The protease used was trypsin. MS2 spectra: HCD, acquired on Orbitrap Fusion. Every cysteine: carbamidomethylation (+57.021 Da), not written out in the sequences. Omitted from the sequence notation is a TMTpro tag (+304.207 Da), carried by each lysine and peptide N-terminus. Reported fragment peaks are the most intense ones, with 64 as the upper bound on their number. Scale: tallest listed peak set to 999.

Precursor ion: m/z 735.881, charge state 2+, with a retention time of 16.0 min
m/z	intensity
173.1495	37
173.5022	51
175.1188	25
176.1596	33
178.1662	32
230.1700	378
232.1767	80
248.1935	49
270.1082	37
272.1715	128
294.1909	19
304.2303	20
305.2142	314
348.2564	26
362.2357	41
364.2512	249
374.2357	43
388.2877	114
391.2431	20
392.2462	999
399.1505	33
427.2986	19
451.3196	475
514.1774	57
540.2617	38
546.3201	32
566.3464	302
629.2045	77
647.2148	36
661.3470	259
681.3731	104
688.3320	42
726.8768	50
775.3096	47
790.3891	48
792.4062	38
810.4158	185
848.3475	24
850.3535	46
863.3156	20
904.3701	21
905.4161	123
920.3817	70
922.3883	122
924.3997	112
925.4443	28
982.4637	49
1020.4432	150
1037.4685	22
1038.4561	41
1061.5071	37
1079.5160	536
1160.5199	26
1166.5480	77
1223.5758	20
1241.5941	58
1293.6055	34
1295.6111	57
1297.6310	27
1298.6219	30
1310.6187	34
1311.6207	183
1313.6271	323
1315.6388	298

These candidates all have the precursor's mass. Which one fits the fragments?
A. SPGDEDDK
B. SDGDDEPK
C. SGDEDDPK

A
Number of matched b and y ions: 14 for A, 5 for B and 5 for C.

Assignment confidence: near certain, 99%
Ion assignments: 270.1082: int. PGD, 305.2142: tag ion, 364.2512: a1, 392.2462: b1, 399.1505: int. PGDE, 451.3196: y1, 514.1774: int. PGDED, 540.2617: y7++, 546.3201: b3, 566.3464: y2, 629.2045: int. PGDEDD, 661.3470: b4, 681.3731: y3, 726.8768: prec-H2O++, 790.3891: b5, 792.4062: y4-H2O, 810.4158: y4, 905.4161: b6, 925.4443: y5, 982.4637: y6, 1020.4432: b7, 1061.5071: y7-H2O, 1079.5160: y7